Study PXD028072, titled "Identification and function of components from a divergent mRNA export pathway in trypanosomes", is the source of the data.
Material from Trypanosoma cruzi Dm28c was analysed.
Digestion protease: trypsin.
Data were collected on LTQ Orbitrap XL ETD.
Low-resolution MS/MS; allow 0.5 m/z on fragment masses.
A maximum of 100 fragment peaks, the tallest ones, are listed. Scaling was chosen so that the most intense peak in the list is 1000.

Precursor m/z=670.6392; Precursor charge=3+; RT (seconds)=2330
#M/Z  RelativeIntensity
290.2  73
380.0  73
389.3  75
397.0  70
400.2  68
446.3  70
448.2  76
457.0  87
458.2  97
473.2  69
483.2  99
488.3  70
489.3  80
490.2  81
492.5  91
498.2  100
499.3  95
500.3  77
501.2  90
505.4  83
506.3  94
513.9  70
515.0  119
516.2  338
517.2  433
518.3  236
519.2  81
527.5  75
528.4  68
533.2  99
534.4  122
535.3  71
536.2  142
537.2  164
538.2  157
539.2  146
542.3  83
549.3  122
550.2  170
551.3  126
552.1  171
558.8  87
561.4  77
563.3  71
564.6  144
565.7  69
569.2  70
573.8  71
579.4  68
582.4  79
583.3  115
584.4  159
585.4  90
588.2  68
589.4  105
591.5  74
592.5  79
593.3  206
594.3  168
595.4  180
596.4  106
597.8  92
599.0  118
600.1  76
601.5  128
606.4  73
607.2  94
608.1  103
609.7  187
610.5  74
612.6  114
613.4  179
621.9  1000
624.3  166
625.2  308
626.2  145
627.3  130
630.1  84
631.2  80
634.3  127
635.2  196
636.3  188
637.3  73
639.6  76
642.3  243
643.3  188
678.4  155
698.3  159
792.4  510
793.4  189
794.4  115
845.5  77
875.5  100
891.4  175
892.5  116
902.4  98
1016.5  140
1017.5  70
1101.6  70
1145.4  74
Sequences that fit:
  ENKPIVDC[Carbamidomethyl]YVNC[Carbamidomethyl]EVDR 0.99
Modifications: carbamidomethylation on C8 and carbamidomethylation on C12
Formula: C83H132N24O30S2
Calculated mass: 2008.8983 Da
Mass error: -1.2 ppm
Backbone bonds with an ion: 7 of 15
Residues whose order the peaks leave open: E1-I5, V6-D7, C8-Y9, C12-E13, D15-R16
Fragment annotation: y2 (290.2); y3 (389.3); y5 (678.4); y6 (792.4); y7 (891.4); y7++ (446.3); y9++ (608.1); b5 (582.4); y4-NH3 (501.2); y15-H2O+++ (621.9); b9-H2O (1101.6); y6 M+1 (793.4); y7 M+1 (892.5)